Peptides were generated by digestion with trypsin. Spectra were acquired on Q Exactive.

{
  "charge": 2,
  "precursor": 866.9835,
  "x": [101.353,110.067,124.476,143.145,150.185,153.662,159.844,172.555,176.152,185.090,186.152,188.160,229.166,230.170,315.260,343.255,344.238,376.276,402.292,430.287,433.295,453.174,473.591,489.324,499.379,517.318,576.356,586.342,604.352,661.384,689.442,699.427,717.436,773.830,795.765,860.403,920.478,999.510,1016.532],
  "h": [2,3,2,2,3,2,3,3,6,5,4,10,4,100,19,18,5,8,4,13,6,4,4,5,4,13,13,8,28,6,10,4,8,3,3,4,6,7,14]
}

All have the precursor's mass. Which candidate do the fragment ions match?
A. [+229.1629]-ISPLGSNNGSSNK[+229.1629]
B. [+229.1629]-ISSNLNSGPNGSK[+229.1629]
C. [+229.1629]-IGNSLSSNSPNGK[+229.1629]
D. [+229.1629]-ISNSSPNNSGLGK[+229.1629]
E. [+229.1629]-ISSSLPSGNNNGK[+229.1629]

E, which is [+229.1629]-ISSSLPSGNNNGK[+229.1629].

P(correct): 99%
Ion assignments:
- 230.170: cleaved tag
- 315.260: a1
- 343.255: b1
- 376.276: y1
- 402.292: a2
- 430.287: b2
- 433.295: y2
- 489.324: a3
- 517.318: b3
- 576.356: a4
- 586.342: b4-H2O
- 604.352: b4
- 661.384: y4
- 689.442: a5
- 699.427: b5-H2O
- 717.436: b5
- 999.510: y8-NH3
- 1016.532: y8